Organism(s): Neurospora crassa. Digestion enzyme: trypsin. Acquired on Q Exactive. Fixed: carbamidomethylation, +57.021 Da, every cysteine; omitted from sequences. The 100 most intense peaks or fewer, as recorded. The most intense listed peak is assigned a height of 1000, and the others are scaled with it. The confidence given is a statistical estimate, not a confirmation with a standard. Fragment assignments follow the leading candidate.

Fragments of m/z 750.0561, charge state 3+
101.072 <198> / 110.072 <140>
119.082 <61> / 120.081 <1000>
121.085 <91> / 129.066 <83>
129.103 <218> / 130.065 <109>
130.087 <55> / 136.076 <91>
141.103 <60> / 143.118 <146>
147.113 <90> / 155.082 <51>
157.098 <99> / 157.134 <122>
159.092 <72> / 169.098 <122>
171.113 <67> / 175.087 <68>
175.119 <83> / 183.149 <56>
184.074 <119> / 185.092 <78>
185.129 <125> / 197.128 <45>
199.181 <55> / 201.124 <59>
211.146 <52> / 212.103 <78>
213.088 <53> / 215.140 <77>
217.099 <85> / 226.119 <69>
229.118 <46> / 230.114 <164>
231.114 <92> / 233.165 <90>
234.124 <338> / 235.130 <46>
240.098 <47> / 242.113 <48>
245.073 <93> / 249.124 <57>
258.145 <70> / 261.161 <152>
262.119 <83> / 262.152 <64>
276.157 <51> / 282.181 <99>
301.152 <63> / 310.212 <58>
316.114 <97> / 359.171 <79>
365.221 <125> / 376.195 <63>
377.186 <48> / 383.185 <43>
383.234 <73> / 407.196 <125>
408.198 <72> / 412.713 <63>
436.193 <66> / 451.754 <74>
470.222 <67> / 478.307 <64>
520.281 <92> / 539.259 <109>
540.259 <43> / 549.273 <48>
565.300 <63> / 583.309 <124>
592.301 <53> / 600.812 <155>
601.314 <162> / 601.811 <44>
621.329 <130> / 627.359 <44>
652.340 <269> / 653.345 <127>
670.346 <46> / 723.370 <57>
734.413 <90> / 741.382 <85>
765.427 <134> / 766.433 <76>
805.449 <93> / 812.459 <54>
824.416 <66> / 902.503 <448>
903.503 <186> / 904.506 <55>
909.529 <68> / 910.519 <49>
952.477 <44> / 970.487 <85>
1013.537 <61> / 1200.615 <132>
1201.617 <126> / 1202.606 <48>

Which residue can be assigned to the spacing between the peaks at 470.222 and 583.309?
Delta = 113.087; match: leucine or isoleucine (L/I) (residue mass 113.084).

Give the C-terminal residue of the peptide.
Lysine (K).

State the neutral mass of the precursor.
The m/z less the proton mass (1.00728), all multiplied by 3, is 2247.146 Da.

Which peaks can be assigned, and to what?
y1 +K (147.113), y2 +E (276.157), y3 +M (407.196), y4 +L (520.281), y5 +T (621.329), y6 +L (734.413), y7 +A (805.449), y8 +P (902.503), y8(2+) (451.754), b2 +SP (185.092), b5 +N[Deamidated]GL (470.222), b6 +L (583.309), b7 +S (670.346), b8 +A (741.382), b10 +TQ (970.487), y1-18 (129.103), y1-17 (130.087), y2-18 (258.145), y9-17 (1013.537), b6-18 (565.300), b8-18 (723.370), b9-18 (824.416), b10-18 (952.477), a2 (157.098), int. PAL (282.181), int. ATQ (301.152), int. PALTLM (627.359), imm. Q (101.072), imm. F (120.081), imm. F M+1 (121.085), y3 M+1 (408.198), y8 M+1 (903.503), y8 M+2 (904.506)

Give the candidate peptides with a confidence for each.
SPN[Deamidated]GLLSATQFTQPALTLMEK
Reliability: 95%

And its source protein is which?
Fatty acid synthase subunit beta (cel-2, V5IMJ4), residues 1798 to 1818.

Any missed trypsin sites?
None.